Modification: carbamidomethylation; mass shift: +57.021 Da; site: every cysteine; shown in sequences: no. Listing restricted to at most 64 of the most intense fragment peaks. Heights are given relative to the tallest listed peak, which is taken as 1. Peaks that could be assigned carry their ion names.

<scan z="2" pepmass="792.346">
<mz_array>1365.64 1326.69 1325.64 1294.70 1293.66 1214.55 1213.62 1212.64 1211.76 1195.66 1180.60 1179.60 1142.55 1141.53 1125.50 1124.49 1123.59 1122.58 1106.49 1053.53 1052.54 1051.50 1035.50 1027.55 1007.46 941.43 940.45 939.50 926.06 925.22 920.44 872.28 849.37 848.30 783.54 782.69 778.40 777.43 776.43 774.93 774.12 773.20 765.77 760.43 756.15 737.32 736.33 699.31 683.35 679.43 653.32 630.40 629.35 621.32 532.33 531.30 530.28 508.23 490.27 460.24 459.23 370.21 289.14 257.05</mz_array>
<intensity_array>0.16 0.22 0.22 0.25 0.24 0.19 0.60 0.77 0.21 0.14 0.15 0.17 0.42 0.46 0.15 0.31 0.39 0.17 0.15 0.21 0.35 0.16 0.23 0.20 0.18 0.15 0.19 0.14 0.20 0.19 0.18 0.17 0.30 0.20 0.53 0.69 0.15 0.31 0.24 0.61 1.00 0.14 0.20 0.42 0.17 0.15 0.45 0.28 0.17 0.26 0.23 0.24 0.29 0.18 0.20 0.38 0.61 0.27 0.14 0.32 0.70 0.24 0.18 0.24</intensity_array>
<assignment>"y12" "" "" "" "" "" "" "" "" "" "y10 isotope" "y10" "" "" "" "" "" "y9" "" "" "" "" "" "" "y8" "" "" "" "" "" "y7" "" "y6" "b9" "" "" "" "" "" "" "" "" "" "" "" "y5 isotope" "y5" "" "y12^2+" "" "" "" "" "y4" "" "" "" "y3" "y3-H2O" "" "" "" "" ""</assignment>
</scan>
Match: AM(ox)GEGDSALDIM(ox)WR (confidence 0.90)
Elemental formula: C65H102N18O24S2 | Theoretical neutral mass: 1582.6756 Da | Intensity explained: 16% | Bond coverage: 9 of 13 | Protein: 40S ribosomal protein S21 (CHLRE_03g203450v5, A8IXG3) | Position in protein: 60-73 | Observed mass: 1582.677 Da

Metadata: The specimen is from Chlamydomonas reinhardtii. Sample conditions: run type: fraction series; strain: UTEX 2337 (cell wall-less); material: whole cells; extract: nuclear extract (CelLytic PN kit); method: size exclusion fractionation (BioSep-SEC-s4000), Orbitrap Fusion; fraction: 14. For digestion, trypsin was used. Fragment masses are of low resolution, good to about 0.5 m/z.